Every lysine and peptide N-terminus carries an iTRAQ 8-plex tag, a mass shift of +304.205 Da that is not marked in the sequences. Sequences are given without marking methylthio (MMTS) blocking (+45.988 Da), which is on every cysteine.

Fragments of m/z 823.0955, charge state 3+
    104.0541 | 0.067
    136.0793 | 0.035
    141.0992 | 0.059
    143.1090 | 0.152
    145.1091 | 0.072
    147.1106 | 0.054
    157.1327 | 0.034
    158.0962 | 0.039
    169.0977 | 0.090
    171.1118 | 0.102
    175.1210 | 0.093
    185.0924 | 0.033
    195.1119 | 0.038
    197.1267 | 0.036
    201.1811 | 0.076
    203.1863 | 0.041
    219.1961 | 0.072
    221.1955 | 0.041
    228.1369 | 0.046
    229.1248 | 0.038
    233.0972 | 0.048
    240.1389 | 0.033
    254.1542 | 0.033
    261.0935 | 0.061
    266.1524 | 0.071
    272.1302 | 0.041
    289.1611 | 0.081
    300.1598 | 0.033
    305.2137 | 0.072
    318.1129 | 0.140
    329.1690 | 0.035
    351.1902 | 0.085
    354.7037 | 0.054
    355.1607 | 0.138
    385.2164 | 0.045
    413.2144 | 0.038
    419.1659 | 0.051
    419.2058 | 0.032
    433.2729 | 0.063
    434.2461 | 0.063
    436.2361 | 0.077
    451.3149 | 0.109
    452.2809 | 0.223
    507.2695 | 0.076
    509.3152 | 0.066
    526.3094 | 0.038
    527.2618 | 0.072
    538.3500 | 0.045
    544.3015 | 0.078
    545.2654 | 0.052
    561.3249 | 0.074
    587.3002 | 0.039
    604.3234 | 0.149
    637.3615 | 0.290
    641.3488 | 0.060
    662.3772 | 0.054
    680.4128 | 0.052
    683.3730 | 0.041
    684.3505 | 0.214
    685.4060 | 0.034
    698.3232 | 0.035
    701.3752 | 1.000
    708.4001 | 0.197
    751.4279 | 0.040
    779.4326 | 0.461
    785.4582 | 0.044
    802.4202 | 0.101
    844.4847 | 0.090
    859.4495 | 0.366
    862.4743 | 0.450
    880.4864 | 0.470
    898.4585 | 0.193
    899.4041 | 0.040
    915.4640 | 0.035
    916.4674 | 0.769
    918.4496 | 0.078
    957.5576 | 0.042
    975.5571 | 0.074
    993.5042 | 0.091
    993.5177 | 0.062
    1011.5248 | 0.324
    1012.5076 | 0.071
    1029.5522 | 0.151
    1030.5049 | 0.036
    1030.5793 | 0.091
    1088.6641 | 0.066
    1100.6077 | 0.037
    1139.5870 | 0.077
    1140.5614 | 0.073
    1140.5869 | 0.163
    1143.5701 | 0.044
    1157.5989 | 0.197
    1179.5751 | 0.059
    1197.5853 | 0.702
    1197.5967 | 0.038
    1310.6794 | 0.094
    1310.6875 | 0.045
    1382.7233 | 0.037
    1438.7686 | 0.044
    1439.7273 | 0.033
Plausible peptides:
1. FGQAATMEGIGAIGGTPPAFNR: firm, 99%
PTMs: only the fixed ones; Chemical formula: C102[13C]7H171N30[15N]O32S; Calculated mass: 2466.2632 Da; Mass error: +0.6 ppm; Bonds covered: 19 of 21; Protein: Non-POU domain-containing octamer-binding protein (NONO, Q15233); Protein's organism: Homo sapiens; Order taken from the database: G2-Q3, G11-A12
Ions assigned: immonium M (104.05); int. PA (169.10); int. GI (171.11); y1+ (175.12); int. PP (195.11); int. GIG (228.14); int. TM (233.10); int. ME (261.09); int. PPA (266.15); y2-NH3+ (272.13); y2+ (289.16); intact tag (305.21); int. MEG (318.11); y6++ (351.19); y3-NH3+ (419.21); y3+ (436.24); b1+ (452.28); y4+ (507.27); int. PPAFN (527.26); y5-NH3+ (587.30); y5+ (604.32); b3+ (637.36); y6-NH3+ (684.35); y6+ (701.38); b4+ (708.40); b5+ (779.43); y7+ (802.42); y8+ (859.45); b6-H2O+ (862.47); b6+ (880.49); y9-H2O+ (898.46); y9+ (916.47); b7-H2O+ (993.52); b7+ (1011.52); y10-NH3+ (1012.51); y10+ (1029.55); y12-H2O+ (1139.59); b8+ (1140.56); y12-NH3+ (1140.59); y12+ (1157.60); b9-H2O+ (1179.58); b9+ (1197.59); b10+ (1310.68); y14-NH3+ (1310.69); y15-H2O+ (1438.77); y15-NH3+ (1439.73)

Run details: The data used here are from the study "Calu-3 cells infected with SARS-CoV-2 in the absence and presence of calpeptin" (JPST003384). The sample was sourced from Homo sapiens. Recorded for this sample: strain: Calu-3; material: cells. For digestion, trypsin was used. Spectrometer: TripleTOF 5600.